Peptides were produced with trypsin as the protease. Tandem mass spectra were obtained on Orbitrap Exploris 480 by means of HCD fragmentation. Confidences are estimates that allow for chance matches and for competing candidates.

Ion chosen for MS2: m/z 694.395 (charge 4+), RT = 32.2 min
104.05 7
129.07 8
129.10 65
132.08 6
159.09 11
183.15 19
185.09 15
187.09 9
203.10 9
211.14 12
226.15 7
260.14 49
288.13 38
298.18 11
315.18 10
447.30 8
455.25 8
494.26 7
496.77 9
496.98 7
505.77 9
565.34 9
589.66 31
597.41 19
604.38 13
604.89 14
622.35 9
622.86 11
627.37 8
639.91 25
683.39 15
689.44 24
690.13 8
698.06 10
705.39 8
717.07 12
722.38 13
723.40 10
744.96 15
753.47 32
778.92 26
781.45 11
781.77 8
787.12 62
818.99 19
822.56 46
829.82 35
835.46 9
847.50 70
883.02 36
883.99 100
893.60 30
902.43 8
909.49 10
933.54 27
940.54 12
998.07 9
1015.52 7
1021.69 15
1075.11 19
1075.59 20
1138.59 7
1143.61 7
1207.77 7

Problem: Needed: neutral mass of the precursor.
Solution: 2773.551 Da, calculated as (m/z − 1.00728) × 4.

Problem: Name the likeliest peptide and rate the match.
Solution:
- TWKPLGPETAGMQVAWKAPKPVLLR: almost certain, 99%

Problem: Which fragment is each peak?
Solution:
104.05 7 imm(M)
129.07 8 internal-AG
129.10 65 ?
132.08 6 ?
159.09 11 imm(W)
183.15 19 internal-PL-CO
185.09 15 ?
187.09 9 ?
203.10 9 ?
211.14 12 internal-PL
226.15 7 internal-KP
260.14 49 a2
288.13 38 b2
298.18 11 ?
315.18 10 internal-WK
447.30 8 y8++
455.25 8 b8++
494.26 7 internal-PLGPE
496.77 9 b9-H2O++
496.98 7 ?
505.77 9 b9++
565.34 9 y15+++
589.66 31 ?
597.41 19 y5
604.38 13 y10++
604.89 14 y10++ 13C
622.35 9 ?
622.86 11 ?
627.37 8 ?
639.91 25 y11++
683.39 15 b6
689.44 24 y12++
690.13 8 ?
698.06 10 y19+++
705.39 8 ?
717.07 12 y20+++
722.38 13 ?
723.40 10 ?
744.96 15 y13-NH3++
753.47 32 y13++
778.92 26 ?
781.45 11 ?
781.77 8 ?
787.12 62 y22+++
818.99 19 y14++
822.56 46 y7
829.82 35 y23+++
835.46 9 ?
847.50 70 y15++
883.02 36 y16++
883.99 100 ?
893.60 30 y8
902.43 8 ?
909.49 10 b8
933.54 27 y17++
940.54 12 ?
998.07 9 y18++
1015.52 7 ?
1021.69 15 y9
1075.11 19 y20++
1075.59 20 ?
1138.59 7 b11
1143.61 7 ?
1207.77 7 y10

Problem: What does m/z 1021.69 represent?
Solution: That peak, m/z 1021.69, is y9: the last 9 residues (KAPKPVLLR), charge 1+.

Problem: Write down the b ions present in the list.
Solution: b2, b6, b8, b9 and b11.